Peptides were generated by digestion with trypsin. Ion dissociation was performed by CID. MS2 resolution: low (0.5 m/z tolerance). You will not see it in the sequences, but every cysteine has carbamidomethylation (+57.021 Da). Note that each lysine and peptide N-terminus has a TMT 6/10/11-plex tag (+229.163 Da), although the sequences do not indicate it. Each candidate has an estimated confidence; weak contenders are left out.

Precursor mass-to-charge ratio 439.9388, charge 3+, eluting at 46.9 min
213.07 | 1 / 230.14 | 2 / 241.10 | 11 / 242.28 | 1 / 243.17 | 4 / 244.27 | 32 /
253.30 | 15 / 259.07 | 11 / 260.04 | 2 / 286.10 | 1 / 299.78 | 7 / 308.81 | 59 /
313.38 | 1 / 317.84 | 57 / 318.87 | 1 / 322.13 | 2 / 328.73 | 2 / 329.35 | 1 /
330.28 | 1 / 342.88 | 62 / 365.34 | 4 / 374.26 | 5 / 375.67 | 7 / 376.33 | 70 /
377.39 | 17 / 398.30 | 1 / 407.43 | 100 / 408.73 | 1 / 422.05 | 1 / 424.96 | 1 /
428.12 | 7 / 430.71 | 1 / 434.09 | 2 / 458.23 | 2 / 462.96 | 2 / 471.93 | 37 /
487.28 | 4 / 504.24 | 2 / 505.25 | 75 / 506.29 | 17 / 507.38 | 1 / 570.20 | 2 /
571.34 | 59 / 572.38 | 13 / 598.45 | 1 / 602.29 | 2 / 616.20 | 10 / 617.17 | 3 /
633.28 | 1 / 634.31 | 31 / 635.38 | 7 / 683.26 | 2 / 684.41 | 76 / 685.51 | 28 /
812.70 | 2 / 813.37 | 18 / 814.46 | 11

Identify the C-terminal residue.
Lysine (K)

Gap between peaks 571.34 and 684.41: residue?
The residue matching the gap of 113.07 is leucine or isoleucine (L/I), residue mass 113.08.

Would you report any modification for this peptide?
The answer is no.

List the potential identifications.
LDLLEEK
Probability correct: 0.99

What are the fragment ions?
  376.33 y1
  505.25 y2
  253.30 y2++
  634.31 y3
  317.84 y3++
  374.26 y4++
  458.23 b2
  571.34 b3
  684.41 b4
  342.88 b4++
  813.37 b5
  407.43 b5++
  471.93 b6++
  487.28 y2-H2O
  365.34 y4-H2O++
  377.39 y1 13C
  506.29 y2 13C
  572.38 b3 13C
  635.38 y3 13C
  685.51 b4 13C
  814.46 b5 13C

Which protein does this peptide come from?
Acetyl-CoA carboxylase 1 (ACACA, Q13085), residues 39 to 45.

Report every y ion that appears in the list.
y1, y2, y3 and y4.

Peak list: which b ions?
b2, b3, b4, b5 and b6.

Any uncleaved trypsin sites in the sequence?
Missed cleavages: none.